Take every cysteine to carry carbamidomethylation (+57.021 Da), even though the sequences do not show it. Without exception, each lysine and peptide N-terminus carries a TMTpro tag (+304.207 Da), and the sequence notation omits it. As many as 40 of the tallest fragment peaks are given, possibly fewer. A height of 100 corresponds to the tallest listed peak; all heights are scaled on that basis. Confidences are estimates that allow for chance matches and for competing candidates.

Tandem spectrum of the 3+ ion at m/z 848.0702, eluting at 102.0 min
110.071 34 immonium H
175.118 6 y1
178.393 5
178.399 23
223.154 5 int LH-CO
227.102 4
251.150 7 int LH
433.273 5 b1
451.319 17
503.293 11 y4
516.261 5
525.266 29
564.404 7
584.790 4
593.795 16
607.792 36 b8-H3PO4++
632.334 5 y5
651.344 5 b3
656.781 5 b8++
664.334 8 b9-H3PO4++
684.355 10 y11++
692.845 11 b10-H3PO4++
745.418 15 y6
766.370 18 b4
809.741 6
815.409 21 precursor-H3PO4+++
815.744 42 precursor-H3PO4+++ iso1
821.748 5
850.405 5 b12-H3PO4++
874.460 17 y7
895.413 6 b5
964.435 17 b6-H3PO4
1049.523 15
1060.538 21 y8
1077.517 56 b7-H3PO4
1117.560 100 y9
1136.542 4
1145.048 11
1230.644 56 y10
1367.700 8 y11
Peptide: QSMDES(+79.97)LHLGWELEQISR
Posterior probability: 99%
Modifications: phosphorylation on S6 | Formula: C100[13C]7H170N27[15N]2O38PS | Error: -0.3 ppm | Bond coverage: 13 of 17 | Protein's organism: Homo sapiens | Order not fixed by the main ion series: S2-M3, S6-L7, Q15-S17

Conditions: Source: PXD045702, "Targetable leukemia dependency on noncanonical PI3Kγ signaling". The sample was sourced from Homo sapiens. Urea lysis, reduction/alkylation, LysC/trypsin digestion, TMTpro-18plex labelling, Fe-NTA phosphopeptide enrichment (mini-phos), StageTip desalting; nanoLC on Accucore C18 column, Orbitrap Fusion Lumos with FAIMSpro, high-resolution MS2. The digestion used trypsin. The mass spectrometer used was Orbitrap Fusion Lumos, with HCD as the fragmentation method.